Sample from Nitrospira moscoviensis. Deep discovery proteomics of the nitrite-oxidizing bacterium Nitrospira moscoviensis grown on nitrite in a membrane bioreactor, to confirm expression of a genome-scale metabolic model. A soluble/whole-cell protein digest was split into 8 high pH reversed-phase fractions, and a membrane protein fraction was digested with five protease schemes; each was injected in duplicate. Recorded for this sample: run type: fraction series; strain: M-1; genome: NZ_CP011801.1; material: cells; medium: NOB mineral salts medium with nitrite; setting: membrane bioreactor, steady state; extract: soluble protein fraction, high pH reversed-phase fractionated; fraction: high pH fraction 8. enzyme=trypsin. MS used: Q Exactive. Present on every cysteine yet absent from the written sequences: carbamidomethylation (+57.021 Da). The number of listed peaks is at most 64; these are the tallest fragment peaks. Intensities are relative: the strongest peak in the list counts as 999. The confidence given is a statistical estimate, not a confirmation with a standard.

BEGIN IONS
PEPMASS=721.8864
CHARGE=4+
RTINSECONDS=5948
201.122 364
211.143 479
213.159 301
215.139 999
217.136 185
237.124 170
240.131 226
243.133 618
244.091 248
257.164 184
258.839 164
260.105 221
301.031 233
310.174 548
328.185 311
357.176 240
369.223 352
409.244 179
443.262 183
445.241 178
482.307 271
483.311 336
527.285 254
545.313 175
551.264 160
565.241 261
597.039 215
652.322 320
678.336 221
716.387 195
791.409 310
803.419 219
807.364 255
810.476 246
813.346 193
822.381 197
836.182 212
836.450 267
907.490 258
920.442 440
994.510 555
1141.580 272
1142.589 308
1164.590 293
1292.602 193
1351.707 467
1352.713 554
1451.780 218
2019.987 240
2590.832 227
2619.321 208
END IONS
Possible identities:
  IETYYHLLLMQKPLFSAAIDQVYK, probability 0.90
PTMs: none; Chemical formula: C137H210N30O36S; Calculated monoisotopic mass: 2883.5245 Da; Explained intensity: 45%; Source protein: DUF3422 domain-containing protein (NITMOv2_3590, A0A0K2GH96); Residues: 214-237; Taxon: Nitrospira moscoviensis; Precursor neutral mass: 2883.516 Da
Peak annotations: 215.139 a2, 243.133 b2, 310.174 y2, 357.176 int IDQ, 409.244 y3, 445.241 y8-H2O++, 565.241 int TYYH, 652.322 y5, 807.364 b6, 836.450 y7, 907.490 y8, 920.442 b7, 994.510 y9, 1141.580 y10, 1142.589 y10 iso1, 1351.707 y12, 1352.713 y12 iso1